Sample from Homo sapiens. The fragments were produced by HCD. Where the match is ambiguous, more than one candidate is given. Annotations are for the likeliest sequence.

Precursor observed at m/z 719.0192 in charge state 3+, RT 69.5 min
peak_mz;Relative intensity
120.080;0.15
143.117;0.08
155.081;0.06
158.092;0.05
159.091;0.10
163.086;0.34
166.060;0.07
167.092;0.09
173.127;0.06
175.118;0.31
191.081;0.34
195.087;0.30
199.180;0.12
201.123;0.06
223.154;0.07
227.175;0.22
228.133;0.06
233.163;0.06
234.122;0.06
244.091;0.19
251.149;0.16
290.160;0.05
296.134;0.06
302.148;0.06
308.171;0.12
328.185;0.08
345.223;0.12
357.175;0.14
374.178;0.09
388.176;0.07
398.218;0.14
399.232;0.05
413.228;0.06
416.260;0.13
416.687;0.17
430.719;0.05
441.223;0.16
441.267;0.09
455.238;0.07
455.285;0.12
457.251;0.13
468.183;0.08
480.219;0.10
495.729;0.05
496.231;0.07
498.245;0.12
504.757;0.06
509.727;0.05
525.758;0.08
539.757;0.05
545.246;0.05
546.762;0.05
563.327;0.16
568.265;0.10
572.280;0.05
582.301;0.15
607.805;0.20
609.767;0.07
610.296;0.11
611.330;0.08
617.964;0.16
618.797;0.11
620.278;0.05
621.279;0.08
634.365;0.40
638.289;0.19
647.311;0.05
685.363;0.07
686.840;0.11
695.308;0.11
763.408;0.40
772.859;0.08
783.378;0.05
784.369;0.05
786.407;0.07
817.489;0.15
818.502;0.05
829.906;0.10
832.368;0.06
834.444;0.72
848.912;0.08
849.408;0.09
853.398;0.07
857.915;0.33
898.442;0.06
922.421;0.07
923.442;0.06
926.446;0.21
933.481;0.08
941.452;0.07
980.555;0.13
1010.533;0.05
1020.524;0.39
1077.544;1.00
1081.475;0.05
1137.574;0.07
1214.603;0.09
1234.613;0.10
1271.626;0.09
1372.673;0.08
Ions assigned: 120.080 is immonium F, 158.092 is y1-NH3, 159.091 is immonium W, 163.086 is a1, 167.092 is int. HG-CO, 175.118 is y1, 191.081 is b1, 195.087 is int. HG, 223.154 is int. LH-CO, 228.133 is int. GLG, 251.149 is int. LH, 296.134 is int. TGH, 308.171 is int. LHG, 345.223 is y3, 399.232 is y4-NH3, 413.228 is a3, 416.260 is y4, 441.223 is b3, 498.245 is b4, 539.757 is b10++, 563.327 is y5, 568.265 is b11++, 572.280 is y17+++, 607.805 is y11++, 611.330 is b5, 617.964 is y18+++, 634.365 is y6, 686.840 is y13++, 763.408 is y7, 772.859 is y15++, 783.378 is b7, 834.444 is y8, 848.912 is y17-H2O++, 849.408 is y17-NH3++, 857.915 is y17++, 923.442 is b9-H2O, 926.446 is y18++, 941.452 is b9, 1020.524 is y9, 1077.544 is y10, 1214.603 is y11, 1271.626 is y12, 1372.673 is y13
Top candidate: [+43.0058]-FLHGLGDTGHGWAEAFAGIR
Reliability: 99%
PTMs: carbamylation on the N-terminus
Molecular formula: C98H139N29O27
Calculated mass: 2154.0395 Da
Precursor error: -1.7 ppm
Share of listed intensity explained: 61%
Protein: Acyl-protein thioesterase 1 (LYPLA1, O75608)
Position in protein: 26-45
Organism: Homo sapiens
Order not fixed by the main ion series: G6-D7, G18-I19